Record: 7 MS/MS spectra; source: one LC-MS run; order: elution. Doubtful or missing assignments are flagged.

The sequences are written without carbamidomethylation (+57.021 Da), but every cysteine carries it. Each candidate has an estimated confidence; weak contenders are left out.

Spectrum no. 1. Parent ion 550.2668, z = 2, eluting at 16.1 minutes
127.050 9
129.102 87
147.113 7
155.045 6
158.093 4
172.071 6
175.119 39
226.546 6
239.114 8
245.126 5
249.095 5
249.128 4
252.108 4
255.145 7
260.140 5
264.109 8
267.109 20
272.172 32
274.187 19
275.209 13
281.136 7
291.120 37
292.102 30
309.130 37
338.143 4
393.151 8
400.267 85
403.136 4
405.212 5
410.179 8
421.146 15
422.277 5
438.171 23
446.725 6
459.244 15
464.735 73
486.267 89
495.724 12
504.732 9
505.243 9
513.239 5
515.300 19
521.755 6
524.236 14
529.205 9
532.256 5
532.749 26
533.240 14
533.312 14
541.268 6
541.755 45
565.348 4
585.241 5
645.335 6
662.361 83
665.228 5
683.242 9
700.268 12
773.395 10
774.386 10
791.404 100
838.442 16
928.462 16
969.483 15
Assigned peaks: -
Proposed peptide: unassigned

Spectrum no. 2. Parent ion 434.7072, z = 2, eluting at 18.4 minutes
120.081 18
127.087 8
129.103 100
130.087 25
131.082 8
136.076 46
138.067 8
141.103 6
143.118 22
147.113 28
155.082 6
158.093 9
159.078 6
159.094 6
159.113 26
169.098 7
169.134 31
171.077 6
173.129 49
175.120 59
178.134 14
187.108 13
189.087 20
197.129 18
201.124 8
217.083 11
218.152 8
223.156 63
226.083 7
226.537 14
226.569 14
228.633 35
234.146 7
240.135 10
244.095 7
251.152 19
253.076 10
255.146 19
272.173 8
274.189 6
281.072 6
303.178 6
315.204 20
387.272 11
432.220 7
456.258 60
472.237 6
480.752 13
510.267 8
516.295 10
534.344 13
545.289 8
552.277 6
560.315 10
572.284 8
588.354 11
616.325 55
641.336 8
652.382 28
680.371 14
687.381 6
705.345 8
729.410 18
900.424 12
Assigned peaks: -
Proposed peptide: unidentified

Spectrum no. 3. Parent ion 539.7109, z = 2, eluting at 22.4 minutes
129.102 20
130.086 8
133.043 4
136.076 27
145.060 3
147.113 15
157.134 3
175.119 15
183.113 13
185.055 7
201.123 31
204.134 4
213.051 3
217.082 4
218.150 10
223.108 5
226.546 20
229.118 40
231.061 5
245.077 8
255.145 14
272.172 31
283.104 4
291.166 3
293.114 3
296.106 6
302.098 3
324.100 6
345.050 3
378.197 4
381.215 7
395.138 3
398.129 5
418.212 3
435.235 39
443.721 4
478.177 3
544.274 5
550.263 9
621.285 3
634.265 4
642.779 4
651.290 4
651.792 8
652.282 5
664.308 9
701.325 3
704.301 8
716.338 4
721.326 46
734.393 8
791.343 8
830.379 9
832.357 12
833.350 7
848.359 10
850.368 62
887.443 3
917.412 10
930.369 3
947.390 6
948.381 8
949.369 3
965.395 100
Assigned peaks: -
Proposed peptide: no peptide assigned
Some peaks fit a peptide that may have been co-isolated: IDEGNDYPR, 2+, precursor 539.74. Ions: y1 175.12, b2 229.12, y2 272.17, y3 435.24, y4 550.26, y5 664.31, y6 721.33, y7 850.37, y8 965.40

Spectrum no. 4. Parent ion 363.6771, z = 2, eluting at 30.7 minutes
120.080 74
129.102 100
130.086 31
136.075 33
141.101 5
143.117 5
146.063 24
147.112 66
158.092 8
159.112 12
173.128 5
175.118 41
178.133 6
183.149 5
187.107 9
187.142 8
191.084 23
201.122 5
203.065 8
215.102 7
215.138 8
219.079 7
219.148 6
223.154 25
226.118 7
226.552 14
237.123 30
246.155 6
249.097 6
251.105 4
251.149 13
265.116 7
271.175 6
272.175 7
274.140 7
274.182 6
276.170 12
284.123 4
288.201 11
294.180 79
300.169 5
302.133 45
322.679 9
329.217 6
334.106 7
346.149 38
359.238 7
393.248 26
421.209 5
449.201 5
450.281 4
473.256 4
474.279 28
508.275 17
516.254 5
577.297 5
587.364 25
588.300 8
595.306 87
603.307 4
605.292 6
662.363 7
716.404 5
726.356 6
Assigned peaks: -
Proposed peptide: no peptide assigned

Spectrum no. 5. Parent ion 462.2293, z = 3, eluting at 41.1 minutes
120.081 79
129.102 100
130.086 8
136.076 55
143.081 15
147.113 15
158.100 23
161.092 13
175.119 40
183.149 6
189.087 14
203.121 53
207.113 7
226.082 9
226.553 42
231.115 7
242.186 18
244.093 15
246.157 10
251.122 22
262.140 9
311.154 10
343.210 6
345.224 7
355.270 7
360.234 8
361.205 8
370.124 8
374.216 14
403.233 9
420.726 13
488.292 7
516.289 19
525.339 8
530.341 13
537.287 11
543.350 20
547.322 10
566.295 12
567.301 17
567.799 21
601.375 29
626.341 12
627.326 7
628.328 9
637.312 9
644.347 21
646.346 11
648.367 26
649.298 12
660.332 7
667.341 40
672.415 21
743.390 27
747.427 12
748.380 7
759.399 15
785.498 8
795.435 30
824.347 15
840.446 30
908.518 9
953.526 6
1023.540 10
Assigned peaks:
ion	m/z
y1	147.11
y2	262.14
y3	361.21
y5	637.31
b5	649.30
y1-H2O	129.10
y1-NH3	130.09
imm(F)	120.08
imm(Y)	136.08
Proposed peptide: AEREYVFEVDK
Estimated confidence: 0.80
Likely also present: MVQDIKTYVER, 3+, precursor 461.24. Ions: y1 175.12, b2 231.12, y3 403.23, y4 566.30, y5 667.34, y6 795.44, y7 908.52, y8 1023.54

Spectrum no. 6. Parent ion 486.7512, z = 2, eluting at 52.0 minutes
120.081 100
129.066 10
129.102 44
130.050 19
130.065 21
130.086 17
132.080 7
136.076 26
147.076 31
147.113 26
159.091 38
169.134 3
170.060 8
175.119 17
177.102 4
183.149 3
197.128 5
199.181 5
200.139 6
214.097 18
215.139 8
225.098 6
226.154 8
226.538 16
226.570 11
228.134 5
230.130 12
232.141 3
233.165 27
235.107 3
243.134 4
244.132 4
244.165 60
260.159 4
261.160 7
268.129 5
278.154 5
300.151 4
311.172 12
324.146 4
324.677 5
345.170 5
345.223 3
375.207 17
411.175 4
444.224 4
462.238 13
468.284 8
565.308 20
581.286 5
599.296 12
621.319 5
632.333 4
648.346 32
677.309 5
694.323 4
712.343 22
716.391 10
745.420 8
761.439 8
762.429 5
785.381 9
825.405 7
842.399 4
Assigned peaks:
ion	m/z
y1	175.12
y4	565.31
y5	712.34
b2	261.16
y5-CH4SO	648.35
a2	233.17
imm(F)	120.08
imm(Y)	136.08
Proposed peptide: FLM(+15.99)YNIR
Estimated confidence: 0.35

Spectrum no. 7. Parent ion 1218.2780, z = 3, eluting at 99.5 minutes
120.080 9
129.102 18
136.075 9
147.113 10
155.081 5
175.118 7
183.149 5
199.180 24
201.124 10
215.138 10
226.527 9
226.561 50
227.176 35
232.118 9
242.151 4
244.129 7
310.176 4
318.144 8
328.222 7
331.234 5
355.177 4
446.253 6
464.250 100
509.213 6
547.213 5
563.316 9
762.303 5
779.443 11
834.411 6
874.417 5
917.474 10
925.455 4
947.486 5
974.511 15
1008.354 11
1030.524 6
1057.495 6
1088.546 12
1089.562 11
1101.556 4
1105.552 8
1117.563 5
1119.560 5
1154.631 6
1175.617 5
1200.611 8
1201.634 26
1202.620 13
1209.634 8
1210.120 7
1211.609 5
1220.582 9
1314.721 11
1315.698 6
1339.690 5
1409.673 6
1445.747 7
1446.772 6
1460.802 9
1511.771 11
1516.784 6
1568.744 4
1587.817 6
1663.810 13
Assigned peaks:
ion	m/z
y1	147.11
y2	310.18
y4	464.25
y5	563.32
y8	917.47
y9	974.51
y10	1088.55
y11	1201.63
y12	1314.72
y13	1445.75
y14	1516.78
y15	1587.82
b2	227.18
b3	328.22
b8	874.42
b11	1220.58
y1-H2O	129.10
b32-NH3++	1663.81
a2	199.18
PG internal	155.08
LT internal	215.14
GLA internal	242.15
KD internal	244.13
PGY internal	318.14
PWA internal	355.18
PGDNY internal	547.21
imm(F)	120.08
imm(Y)	136.08
Proposed peptide: ILTPGDNYNTMDGLFKDGLAAMILNGPWAVPGYK
Estimated confidence: 0.45
Alternatives: ILTPGDNYNTMDGLFKDGLAAMIINGPWAVPGYK (prob. 0.45)
Leucine and isoleucine cannot be told apart here.

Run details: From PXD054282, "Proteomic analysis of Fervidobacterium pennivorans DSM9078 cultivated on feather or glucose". organism=Fervidobacterium pennivorans DSM 9078. The proteins underwent trypsin digestion. The mass spectrometer used for acquisition was Orbitrap Exploris 480.